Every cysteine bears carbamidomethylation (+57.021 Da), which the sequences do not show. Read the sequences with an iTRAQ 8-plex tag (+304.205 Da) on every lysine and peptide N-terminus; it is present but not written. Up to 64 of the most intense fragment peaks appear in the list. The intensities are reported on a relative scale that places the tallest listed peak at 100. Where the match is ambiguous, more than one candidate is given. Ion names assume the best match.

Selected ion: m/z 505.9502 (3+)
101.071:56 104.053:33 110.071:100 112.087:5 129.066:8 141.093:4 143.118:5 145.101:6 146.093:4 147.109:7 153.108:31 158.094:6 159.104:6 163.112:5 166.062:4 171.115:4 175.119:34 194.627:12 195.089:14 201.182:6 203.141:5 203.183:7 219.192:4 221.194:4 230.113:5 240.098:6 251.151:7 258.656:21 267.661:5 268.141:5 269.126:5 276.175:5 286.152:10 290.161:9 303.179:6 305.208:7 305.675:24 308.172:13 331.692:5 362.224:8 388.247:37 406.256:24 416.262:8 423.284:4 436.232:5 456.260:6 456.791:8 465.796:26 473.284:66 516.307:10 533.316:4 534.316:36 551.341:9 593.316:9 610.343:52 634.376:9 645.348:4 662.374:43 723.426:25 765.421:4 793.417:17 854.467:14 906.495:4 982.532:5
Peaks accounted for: {"175.119": "y1 +R", "303.179": "y2 +Q", "416.262": "y3 +L", "473.284": "y4 +G", "610.343": "y5 +H", "305.675": "y5²⁺", "723.426": "y6 +L", "854.467": "y7 +M", "982.532": "y8 +Q", "406.256": "b1 +T", "534.316": "b2 +Q", "662.374": "b3 +Q", "793.417": "b4 +M", "906.495": "b5 +L", "158.094": "y1-NH3", "286.152": "y2-NH3", "456.260": "y4-NH3", "593.316": "y5-NH3", "516.307": "b2-H2O", "645.348": "b3-NH3", "634.376": "a3", "765.421": "a4", "143.118": "GL-CO internal", "171.115": "GL internal", "195.089": "HG internal", "251.151": "LH internal", "308.172": "LHG internal", "436.232": "HGLQ internal", "101.071": "Imm-Q", "104.053": "Imm-M", "110.071": "Imm-H", "112.087": "Imm-R-NH3"}
Leading candidate: TQQMLHGLQR (near certain)
Modified residues: only the fixed ones | Formula: C57[13C]7H110N21[15N]O18S | Monoisotopic mass: 1514.8294 Da | Mass error: -0.4 ppm | Share of listed intensity explained: 70% | Bond coverage: 9 of 9 | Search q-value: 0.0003 | Stretches of unproven order: none

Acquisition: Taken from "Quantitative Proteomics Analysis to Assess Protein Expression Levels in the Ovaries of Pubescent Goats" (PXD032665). The origin of the sample is Capra hircus. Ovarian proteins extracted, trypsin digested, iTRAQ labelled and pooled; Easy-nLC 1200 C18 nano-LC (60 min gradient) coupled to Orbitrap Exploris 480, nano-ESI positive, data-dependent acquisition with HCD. The sample: strain: Anhui white goat; material: ovary; itraq mix: prepubertal and pubertal ovaries. The proteins were cleaved with trypsin.